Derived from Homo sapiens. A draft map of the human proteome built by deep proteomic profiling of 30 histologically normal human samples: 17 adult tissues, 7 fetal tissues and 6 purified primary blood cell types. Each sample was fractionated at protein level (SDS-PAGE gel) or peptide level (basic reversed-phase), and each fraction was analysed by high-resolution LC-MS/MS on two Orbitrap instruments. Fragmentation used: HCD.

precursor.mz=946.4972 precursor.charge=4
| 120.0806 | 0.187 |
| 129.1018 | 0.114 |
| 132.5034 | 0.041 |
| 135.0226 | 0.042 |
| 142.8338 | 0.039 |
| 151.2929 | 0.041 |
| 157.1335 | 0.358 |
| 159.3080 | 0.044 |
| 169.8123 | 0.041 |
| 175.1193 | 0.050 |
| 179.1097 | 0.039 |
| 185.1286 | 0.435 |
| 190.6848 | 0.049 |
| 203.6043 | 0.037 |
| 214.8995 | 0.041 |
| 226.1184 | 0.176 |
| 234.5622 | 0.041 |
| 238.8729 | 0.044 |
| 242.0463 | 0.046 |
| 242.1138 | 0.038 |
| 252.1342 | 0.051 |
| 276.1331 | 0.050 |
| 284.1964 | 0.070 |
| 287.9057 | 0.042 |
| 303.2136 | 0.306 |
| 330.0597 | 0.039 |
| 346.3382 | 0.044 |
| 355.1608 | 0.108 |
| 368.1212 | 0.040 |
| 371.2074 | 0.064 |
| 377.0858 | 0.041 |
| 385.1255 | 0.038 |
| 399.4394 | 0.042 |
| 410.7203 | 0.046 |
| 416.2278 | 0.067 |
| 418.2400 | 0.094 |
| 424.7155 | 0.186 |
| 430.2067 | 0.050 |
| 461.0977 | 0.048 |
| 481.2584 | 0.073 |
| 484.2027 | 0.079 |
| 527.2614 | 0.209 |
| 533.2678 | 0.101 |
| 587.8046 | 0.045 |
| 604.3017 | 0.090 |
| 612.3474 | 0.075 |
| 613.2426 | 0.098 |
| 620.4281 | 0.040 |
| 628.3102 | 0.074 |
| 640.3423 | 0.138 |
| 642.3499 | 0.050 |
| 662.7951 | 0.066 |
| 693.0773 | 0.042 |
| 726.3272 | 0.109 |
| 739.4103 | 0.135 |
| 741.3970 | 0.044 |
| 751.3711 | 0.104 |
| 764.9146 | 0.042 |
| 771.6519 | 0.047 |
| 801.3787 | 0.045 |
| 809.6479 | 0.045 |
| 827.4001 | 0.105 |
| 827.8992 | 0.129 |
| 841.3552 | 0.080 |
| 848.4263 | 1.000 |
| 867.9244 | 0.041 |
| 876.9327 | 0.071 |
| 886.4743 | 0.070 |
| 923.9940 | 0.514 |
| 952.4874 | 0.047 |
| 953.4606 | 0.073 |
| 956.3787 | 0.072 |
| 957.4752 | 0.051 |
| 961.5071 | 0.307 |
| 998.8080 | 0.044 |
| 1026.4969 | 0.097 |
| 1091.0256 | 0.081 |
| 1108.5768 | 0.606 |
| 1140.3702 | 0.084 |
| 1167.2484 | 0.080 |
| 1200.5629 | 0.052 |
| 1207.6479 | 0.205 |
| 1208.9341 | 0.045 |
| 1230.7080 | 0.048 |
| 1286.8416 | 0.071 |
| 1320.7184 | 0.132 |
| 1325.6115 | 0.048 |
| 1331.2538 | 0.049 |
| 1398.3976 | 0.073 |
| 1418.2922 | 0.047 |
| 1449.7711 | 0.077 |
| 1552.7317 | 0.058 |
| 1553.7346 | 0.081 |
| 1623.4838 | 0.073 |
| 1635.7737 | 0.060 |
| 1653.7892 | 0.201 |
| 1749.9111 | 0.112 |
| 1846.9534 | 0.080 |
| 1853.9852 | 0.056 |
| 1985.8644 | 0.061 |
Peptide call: ALVPQEEELDDQKIQVTPPGFQLVFLPFADDKR, fairly confident, 90%
PTMs: none
Calculated mass: 3781.9567 Da
Precursor error: +0.8 ppm
Matched intensity: 59%
Bond coverage: 15 of 32
Protein's organism: Homo sapiens
Precursor neutral mass: 3781.960 Da
Stretches of unproven order: A1-L2, P4-T17, P19-Q22
Peaks accounted for: 175.1193 y1+, 303.2136 y2+, 418.2400 y3+, 533.2678 y4+, 604.3017 y5+, 751.3711 y6+, 848.4263 y7+, 424.7155 y7++, 961.5071 y8+, 481.2584 y8++, 1108.5768 y9+, 1207.6479 y10+, 1320.7184 y11+, 1749.9111 y15+, 923.9940 y16++, 1167.2484 y30+++, 185.1286 b2+, 284.1964 b3+, 157.1335 a2+, 226.1184 PQ internal, 252.1342 PPG internal, 276.1331 FQ internal, 355.1608 PQE internal, 430.2067 PGFQ internal, 484.2027 PQEE internal, 527.2614 PPGFQ internal, 613.2426 PQEEE internal, 640.3423 PPGFQL internal, 726.3272 PQEEEL internal, 120.0806 F immonium